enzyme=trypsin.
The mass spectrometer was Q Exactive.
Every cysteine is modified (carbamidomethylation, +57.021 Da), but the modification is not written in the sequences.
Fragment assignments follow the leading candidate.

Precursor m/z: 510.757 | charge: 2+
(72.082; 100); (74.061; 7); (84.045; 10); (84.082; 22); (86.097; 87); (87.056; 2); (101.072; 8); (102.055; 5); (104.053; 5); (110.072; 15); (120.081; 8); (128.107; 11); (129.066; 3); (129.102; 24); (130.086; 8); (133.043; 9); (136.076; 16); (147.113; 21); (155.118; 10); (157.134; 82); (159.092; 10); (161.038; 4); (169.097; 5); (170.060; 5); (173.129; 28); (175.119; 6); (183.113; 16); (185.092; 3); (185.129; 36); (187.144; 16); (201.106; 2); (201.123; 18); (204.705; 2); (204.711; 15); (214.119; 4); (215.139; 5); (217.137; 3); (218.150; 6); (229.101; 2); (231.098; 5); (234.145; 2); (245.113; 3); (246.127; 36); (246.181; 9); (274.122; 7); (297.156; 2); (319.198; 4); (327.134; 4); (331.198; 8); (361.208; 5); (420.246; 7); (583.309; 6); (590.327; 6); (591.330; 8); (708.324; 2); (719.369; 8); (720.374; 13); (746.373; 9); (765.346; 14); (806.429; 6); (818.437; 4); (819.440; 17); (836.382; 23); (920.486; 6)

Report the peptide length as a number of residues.
The peptide has 10 residues.

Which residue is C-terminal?
That is lysine (K).

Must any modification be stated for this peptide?
Nope.

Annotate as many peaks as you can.
72.082 V immonium; 86.097 L/I immonium; 157.134 a2; 185.129 b2; 129.102 y1-H2O; 836.382 y8; 84.082 K-NH3 immonium; 147.113 y1; 765.346 y7; 84.045 E-H2O immonium; 246.181 y2; 130.086 y1-NH3; 101.072 internal AG-CO; 102.055 E immonium; 361.208 y3; 104.053 M immonium; 129.066 internal AG; 708.324 y6

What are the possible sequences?
  ALAGSMEDVK [confident, 99%]

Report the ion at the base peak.
m/z 72.082 is due to V immonium, that is, the immonium ion of valine.

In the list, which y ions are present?
y1, y2, y3, y6, y7 and y8.

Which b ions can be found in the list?
b2.

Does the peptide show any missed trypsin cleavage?
Missed cleavages: none.